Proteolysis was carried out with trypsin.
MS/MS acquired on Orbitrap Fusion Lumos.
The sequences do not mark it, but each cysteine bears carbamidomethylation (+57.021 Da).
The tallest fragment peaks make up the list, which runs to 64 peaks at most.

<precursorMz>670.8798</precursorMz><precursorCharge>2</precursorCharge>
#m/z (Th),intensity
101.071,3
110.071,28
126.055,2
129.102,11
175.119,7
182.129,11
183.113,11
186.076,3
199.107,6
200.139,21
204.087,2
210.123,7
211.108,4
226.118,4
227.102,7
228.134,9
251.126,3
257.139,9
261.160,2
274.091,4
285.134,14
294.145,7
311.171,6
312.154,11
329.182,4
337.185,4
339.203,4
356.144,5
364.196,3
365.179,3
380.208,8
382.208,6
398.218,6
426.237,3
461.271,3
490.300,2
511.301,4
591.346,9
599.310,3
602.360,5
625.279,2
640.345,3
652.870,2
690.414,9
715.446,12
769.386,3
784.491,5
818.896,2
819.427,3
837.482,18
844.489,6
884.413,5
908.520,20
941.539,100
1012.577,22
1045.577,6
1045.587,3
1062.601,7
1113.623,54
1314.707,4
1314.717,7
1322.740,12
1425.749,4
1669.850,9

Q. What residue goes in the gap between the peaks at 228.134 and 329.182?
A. A residue mass of 101.048, that of threonine (T), matches the observed gap of 101.048.

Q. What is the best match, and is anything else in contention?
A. QVTAPELNSIIR
Confidence in the match: 99%

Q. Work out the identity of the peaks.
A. 941.539 (y8+), 1113.623 (y10+), 1012.577 (y9+), 200.139 (a2+), 715.446 (y6+), 312.154 (b3-NH3+), 228.134 (b2+), 227.102 (internal PE), 175.119 (y1+), 210.123 (b2-H2O+), 311.171 (b3-H2O+), 382.208 (b4-H2O+), 844.489 (y7+), 199.107 (internal PE-CO), 602.360 (y5+), 329.182 (b3+), 211.108 (b2-NH3+), 101.071 (a1+)